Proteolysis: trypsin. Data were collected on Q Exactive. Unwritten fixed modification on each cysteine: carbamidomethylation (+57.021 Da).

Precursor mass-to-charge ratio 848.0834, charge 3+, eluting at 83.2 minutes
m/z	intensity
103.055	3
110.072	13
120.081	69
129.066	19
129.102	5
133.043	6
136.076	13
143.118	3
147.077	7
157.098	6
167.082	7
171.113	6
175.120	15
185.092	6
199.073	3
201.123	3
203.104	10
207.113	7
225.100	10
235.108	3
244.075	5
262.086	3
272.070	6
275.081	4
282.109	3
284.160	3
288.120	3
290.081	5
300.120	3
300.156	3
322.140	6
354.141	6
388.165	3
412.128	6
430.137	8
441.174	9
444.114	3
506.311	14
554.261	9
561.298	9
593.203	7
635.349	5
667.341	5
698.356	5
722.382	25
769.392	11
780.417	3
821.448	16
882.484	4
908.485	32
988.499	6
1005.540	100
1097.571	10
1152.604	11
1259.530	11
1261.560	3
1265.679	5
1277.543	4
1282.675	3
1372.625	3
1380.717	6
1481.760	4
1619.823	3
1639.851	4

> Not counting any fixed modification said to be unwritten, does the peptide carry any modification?
No modifications to list.

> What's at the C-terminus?
Arginine [R].

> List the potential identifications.
ECTGYLLSHTDLFPSVSEAFLR, probability 99%

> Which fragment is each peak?
1005.540: y9; 120.081: immonium F; 908.485: y8; 722.382: y6; 821.448: y7; 175.120: y1; 506.311: y4; 110.072: immonium H; 136.076: immonium Y; 1152.604: y10; 1259.530: b11-H2O; 225.100: int SH; 441.174: int SHTD; 430.137: b4-H2O; 593.203: b5-H2O; 167.082: int PS-H2O; 1380.717: y12; 157.098: int PS-CO; 133.043: immonium C(cam); 185.092: int PS; 322.140: int TGY; 988.499: y9-NH3; 354.141: int HTD; 272.070: b2-H2O; 290.081: b2; 635.349: y5; 1265.679: y11; 1481.760: y13; 1277.543: b11; 262.086: a2; 201.123: int LS; 1372.625: b12-H2O; 288.120: int SEA; 284.160: int PSV
Probable co-eluting peptide: FSFASACNLLGLEVQDLDEGKSQIAHGETVR, charge 4, m/z 848.67; its peaks: 235.108: b2; 561.298: y5; 698.356: y6; 769.392: y7; 882.484: y8; 1097.571: y10